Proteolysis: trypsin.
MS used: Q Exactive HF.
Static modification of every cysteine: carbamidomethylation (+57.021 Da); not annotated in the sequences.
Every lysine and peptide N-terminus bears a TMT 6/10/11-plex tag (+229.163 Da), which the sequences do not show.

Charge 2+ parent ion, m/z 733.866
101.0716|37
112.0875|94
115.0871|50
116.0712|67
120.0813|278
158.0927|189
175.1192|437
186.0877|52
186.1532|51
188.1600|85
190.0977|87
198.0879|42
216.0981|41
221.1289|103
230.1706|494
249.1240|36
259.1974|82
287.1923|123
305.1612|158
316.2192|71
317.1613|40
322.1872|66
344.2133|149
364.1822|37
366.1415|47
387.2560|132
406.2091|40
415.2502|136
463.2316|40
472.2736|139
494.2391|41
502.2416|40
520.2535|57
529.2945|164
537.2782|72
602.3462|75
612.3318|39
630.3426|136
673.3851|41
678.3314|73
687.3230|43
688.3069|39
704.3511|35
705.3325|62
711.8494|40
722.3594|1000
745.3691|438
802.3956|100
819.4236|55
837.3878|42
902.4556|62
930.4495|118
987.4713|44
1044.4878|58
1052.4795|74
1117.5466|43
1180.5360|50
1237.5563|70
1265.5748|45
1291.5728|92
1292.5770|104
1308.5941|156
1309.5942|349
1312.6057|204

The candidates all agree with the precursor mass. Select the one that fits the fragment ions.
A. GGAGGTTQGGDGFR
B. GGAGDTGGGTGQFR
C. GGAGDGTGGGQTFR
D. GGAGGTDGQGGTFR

Choice D, GGAGGTDGQGGTFR.

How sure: secure
Assignments: 101.0716 -> Q immonium; 112.0875 -> R-17 immonium; 120.0813 -> F immonium; 158.0927 -> y1-17; 175.1192 -> y1; 186.0877 -> internal GQ; 198.0879 -> internal GGT-18; 216.0981 -> internal GGT; 221.1289 -> internal TF-28; 230.1706 -> tag ion; 249.1240 -> internal TF; 259.1974 -> a1; 287.1923 -> b1; 305.1612 -> y2-17; 316.2192 -> a2; 322.1872 -> y2; 344.2133 -> b2; 387.2560 -> a3; 406.2091 -> y3-17; 415.2502 -> b3; 463.2316 -> y4-17; 472.2736 -> b4; 520.2535 -> y5-17; 529.2945 -> b5; 537.2782 -> y5; 602.3462 -> a6; 612.3318 -> b6-18; 630.3426 -> b6; 704.3511 -> y7-18; 705.3325 -> y7-17; 722.3594 -> y7; 745.3691 -> b7; 802.3956 -> b8; 837.3878 -> y8; 902.4556 -> a9; 930.4495 -> b9; 987.4713 -> b10; 1044.4878 -> b11; 1052.4795 -> y11; 1180.5360 -> y13